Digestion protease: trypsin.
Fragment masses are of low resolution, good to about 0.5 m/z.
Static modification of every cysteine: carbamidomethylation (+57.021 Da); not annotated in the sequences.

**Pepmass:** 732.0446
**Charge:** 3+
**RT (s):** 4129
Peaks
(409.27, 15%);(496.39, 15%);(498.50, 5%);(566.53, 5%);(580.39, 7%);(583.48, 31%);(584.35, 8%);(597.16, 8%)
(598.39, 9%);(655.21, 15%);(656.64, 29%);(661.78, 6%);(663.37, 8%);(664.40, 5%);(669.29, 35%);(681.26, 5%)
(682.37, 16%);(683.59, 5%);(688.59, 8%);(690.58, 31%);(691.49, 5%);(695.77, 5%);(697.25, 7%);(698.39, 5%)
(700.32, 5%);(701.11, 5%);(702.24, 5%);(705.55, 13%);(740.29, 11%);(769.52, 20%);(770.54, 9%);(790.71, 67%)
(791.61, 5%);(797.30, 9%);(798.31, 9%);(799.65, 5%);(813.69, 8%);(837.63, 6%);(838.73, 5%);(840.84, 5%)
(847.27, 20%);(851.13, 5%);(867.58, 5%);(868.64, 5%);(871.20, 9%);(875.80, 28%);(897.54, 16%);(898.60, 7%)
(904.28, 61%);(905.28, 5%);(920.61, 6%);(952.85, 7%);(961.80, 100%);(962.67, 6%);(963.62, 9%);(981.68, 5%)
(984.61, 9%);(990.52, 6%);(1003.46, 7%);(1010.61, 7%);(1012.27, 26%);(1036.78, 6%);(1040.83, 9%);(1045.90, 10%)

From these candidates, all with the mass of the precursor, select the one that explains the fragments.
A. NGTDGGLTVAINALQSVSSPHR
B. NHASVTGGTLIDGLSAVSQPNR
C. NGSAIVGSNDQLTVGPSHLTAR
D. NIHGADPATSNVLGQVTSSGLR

NGTDGGLTVAINALQSVSSPHR, option A. Totals of matched b and y ions: 18 for A, 8 for B, 7 for C and 7 for D.

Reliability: 99%
Fragment matches: y3 = 409.27 | y4 = 496.39 | y5 = 583.48 | y5 isotope = 584.35 | y11²⁺ or b7-NH3 = 598.39 | y12²⁺ = 655.21 | y6 = 682.37 | y13²⁺ = 690.58 | y14²⁺ = 740.29 | y7 = 769.52 | y7 isotope = 770.54 | y15²⁺ = 790.71 | y16²⁺ = 847.27 | y17²⁺ = 875.80 | y8 = 897.54 | y8 isotope = 898.60 | y18²⁺ = 904.28 | y19²⁺ = 961.80 | y20²⁺ = 1012.27 | y21²⁺ = 1040.83